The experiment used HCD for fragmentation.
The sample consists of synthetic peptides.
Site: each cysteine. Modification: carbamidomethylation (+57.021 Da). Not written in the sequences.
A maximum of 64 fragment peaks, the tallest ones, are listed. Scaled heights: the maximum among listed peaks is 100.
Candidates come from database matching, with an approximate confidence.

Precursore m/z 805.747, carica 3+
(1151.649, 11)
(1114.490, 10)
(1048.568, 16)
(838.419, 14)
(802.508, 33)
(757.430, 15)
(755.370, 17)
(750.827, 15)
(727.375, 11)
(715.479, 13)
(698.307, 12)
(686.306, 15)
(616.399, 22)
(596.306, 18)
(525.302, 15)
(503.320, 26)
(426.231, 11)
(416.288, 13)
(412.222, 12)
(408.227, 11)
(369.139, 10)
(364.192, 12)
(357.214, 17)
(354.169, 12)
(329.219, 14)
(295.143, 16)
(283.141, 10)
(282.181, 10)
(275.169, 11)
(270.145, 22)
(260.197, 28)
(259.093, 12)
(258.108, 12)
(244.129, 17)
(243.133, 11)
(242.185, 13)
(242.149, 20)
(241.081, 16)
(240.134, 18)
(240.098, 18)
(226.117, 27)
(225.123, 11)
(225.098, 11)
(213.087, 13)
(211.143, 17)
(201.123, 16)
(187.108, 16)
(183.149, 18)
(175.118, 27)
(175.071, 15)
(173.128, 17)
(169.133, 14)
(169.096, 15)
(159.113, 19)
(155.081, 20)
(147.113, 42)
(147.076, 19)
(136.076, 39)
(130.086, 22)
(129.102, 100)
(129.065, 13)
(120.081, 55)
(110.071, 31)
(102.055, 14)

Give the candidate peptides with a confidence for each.
SSLKDSHTEEQEELSVLSGVIK [0.99]

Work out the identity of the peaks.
{"102.055": "imm. E", "110.071": "imm. H", "129.102": "y1-H2O", "130.086": "y1-NH3", "147.076": "a2", "147.113": "y1", "175.071": "b2", "226.117": "int. SGV-H2O", "242.185": "y2-H2O", "244.129": "int. SGV", "260.197": "y2", "270.145": "b3-H2O", "329.219": "int. SLK", "357.214": "int. LKD", "416.288": "y4", "503.320": "y5", "616.399": "y6", "686.306": "b12^2+", "715.479": "y7", "727.375": "a7", "750.827": "b13^2+", "755.370": "b7", "802.508": "y8", "1114.490": "b10"}

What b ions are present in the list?
b2, b7, b10, b12 and b13.

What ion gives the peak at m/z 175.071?
That peak, m/z 175.071, is b2: the first 2 residues (SS), charge 1+.

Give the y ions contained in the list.
y1, y2, y4, y5, y6, y7 and y8.